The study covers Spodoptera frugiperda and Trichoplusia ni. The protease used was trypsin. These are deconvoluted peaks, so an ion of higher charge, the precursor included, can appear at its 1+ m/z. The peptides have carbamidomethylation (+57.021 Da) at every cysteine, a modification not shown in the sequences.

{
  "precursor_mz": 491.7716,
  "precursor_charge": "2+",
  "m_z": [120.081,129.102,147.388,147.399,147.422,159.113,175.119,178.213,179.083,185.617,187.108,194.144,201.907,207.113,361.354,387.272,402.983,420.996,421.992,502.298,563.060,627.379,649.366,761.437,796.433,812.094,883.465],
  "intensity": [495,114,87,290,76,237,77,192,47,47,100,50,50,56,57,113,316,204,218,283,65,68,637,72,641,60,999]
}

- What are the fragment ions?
  175.119 (y1 +R) | 387.272 (y3 +LV) | 502.298 (y4 +D) | 649.366 (y5 +F) | 796.433 (y6 +F) | 883.465 (y7 +S) | 187.108 (b2 +VS) | 159.113 (a2) | 120.081 (immonium F)

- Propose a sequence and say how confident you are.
  VSFFDLVR
Estimated confidence: firm

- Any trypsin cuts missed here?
  No.

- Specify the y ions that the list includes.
  y1, y3, y4, y5, y6 and y7.

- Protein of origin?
  Cathepsin L-like (LOC113506377, A0A7E5WWZ6, Trichoplusia ni), residues 17 to 24.

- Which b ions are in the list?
  b2.